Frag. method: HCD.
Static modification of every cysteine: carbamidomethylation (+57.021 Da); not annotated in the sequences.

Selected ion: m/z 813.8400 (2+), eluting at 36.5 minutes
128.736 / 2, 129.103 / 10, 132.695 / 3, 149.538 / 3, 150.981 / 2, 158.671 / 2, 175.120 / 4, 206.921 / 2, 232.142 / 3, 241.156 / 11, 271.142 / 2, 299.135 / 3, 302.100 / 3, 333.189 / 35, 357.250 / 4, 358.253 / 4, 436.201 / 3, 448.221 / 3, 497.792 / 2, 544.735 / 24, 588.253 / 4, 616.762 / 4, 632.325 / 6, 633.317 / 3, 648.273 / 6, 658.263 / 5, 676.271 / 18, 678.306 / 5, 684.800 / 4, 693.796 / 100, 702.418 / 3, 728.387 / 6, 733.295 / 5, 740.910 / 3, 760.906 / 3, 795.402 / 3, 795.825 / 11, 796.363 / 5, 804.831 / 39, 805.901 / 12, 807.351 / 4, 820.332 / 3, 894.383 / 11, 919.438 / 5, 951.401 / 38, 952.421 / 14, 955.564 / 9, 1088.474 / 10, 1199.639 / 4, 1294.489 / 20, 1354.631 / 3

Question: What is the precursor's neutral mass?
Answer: Using (m/z − 1.00728) × 2, the mass is 1625.665 Da.

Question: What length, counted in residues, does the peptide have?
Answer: Residue count: 16.

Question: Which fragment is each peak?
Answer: y1 +R = 175.120, y2 +G = 232.142, y3 +T = 333.189, y4 +D = 448.221, y6 +TE = 678.306, y7 +E = 807.351, y8 +S = 894.383, y9 +G = 951.401, y10 +H = 1088.474, y10(2+) = 544.735, y11(2+) +S = 588.253, y12(2+) +G = 616.762, y14(2+) +PG = 693.796, b7 = 676.271, b8 +G = 733.295, b9 +S = 820.332, b13 = 1294.489, y14-18(2+) = 684.800, b7-18 = 658.263, a7 = 648.273, p-18(2+) = 804.831, int. PGGS = 299.135

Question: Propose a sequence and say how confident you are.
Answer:
  [Gln->pyro-Glu]-QEPGGSHGSETEDTGR (0.99)

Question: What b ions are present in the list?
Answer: b7, b8, b9 and b13.

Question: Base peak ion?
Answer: At m/z 693.796 the ion is y14(2+), which denotes the last 14 residues (PGGSHGSETEDTGR), charge 2+.

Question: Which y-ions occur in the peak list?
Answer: y1, y2, y3, y4, y6, y7, y8, y9, y10, y11, y12 and y14.

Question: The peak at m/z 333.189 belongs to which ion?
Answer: That peak, m/z 333.189, is y3: the last 3 residues (TGR), charge 1+.